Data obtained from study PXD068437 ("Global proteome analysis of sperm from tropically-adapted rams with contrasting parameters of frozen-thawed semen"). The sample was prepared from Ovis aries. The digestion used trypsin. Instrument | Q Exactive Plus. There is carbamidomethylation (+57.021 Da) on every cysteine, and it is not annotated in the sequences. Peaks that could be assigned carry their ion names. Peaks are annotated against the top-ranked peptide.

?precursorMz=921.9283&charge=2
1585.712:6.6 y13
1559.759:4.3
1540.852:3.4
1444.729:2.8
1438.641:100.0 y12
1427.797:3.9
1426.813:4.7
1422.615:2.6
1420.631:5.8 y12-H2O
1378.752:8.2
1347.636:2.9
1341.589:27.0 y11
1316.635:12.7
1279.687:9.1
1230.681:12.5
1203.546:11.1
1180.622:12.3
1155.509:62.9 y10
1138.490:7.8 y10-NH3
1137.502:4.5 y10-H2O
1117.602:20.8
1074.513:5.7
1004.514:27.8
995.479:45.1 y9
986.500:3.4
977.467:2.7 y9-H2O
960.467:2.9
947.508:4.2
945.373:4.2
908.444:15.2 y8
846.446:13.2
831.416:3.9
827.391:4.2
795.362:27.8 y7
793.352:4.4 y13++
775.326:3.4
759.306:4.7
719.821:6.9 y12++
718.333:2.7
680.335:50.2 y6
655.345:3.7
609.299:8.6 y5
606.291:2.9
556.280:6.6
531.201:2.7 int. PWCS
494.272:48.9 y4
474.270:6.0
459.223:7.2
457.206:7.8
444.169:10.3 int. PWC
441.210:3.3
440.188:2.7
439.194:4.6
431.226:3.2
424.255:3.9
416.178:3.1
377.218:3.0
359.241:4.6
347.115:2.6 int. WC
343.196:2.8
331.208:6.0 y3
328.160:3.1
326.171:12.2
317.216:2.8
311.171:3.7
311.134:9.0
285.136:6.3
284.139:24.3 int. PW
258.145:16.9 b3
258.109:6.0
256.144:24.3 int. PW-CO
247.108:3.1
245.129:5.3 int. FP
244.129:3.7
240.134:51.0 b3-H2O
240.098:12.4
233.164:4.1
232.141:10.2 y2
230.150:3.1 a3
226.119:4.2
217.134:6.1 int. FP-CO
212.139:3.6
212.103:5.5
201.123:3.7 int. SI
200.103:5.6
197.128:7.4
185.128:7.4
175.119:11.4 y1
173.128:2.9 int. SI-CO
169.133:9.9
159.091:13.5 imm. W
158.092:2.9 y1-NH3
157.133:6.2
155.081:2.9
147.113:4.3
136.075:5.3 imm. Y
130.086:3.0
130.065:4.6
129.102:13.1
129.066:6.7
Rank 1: GSIFPWCSLDADYVGR [0.99]
Modified residues: only the fixed ones
Calculated monoisotopic mass: 1841.8407 Da
Share of listed intensity explained: 61%
Bonds covered: 13 of 15
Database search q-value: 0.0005
Specificity: one end was not made by the enzyme
Order taken from the database: G1-I3